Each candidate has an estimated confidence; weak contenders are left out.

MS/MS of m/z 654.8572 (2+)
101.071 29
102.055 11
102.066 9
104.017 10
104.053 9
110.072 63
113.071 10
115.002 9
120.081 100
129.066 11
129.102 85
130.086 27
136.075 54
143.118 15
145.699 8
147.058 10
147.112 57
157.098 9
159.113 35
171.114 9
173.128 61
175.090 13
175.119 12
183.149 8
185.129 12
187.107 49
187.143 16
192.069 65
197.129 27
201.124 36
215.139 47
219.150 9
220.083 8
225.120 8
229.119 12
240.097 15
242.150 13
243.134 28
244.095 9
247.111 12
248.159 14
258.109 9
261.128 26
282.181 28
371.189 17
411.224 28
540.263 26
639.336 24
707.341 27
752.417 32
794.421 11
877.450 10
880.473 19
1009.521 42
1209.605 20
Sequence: VSIEQLVEYTK (confident)
Molecular formula: C59H97N13O20
Calculated mass: 1307.6973 Da
Precursor error: +2.0 ppm
Matched intensity: 42%
Backbone bonds with an ion: 9 of 10
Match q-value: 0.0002
Protein: N-formyl-4-amino-5-aminomethyl-2-methylpyrimidine deformylase (ylmB, O31724)
Protein's organism: Bacillus subtilis
Order not shown by the fragments: V1-S2
Ions assigned:
101.071 29 Q immonium
102.055 11 E immonium
102.066 9 ?
104.017 10 ?
104.053 9 ?
110.072 63 ?
113.071 10 ?
115.002 9 ?
120.081 100 ?
129.066 11 ?
129.102 85 y1-18
130.086 27 y1-17
136.075 54 Y immonium
143.118 15 ?
145.699 8 ?
147.058 10 ?
147.112 57 y1
157.098 9 ?
159.113 35 a2
171.114 9 ?
173.128 61 ?
175.090 13 ?
175.119 12 ?
183.149 8 ?
185.129 12 ?
187.107 49 b2
187.143 16 ?
192.069 65 ?
197.129 27 ?
201.124 36 ?
215.139 47 ?
219.150 9 ?
220.083 8 ?
225.120 8 ?
229.119 12 ?
240.097 15 ?
242.150 13 ?
243.134 28 ?
244.095 9 ?
247.111 12 ?
248.159 14 y2
258.109 9 ?
261.128 26 ?
282.181 28 b3-18
371.189 17 internal IEQ
411.224 28 y3
540.263 26 y4
639.336 24 y5
707.341 27 ?
752.417 32 y6
794.421 11 ?
877.450 10 ?
880.473 19 y7
1009.521 42 y8
1209.605 20 ?

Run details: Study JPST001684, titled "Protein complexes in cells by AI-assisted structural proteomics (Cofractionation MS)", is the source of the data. The specimen is from Bacillus subtilis subsp. subtilis str. 168. Sample conditions: strain: 168. The peptides result from digestion with trypsin. What were the spectra measured on? Q Exactive.